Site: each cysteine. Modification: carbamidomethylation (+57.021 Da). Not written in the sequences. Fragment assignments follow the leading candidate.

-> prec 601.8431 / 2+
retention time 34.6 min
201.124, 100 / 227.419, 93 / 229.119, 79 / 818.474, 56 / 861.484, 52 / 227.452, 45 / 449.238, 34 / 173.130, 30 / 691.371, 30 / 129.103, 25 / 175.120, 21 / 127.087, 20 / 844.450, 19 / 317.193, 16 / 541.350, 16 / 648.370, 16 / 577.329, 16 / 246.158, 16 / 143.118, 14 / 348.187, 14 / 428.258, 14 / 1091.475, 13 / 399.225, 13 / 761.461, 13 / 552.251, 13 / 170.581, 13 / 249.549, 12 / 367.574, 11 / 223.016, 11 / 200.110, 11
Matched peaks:
ion	m/z
y4+	348.187
y5+	449.238
y7+	691.371
y9+	861.484
b2+	229.119
b4+	399.225
b8++	428.258
y1-H2O+	129.103
y9-NH3+	844.450
a2+	201.124
Best hit: DLIGIAK(carb)TGSGK (weak)

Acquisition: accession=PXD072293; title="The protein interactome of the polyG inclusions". In terms of species, the sample is from Homo sapiens. Experimental condition: strain: HEK293T; material: cells; genotype: nuclear polyG-EGFP overexpression; treatment: transfection with polyG-EGFP plasmid; time: 48 hours post transfection; extract: purified sarcosyl-insoluble inclusion fraction. Peptides were generated by digestion with trypsin. Tandem mass spectra were obtained on timsTOF Pro by means of HCD fragmentation.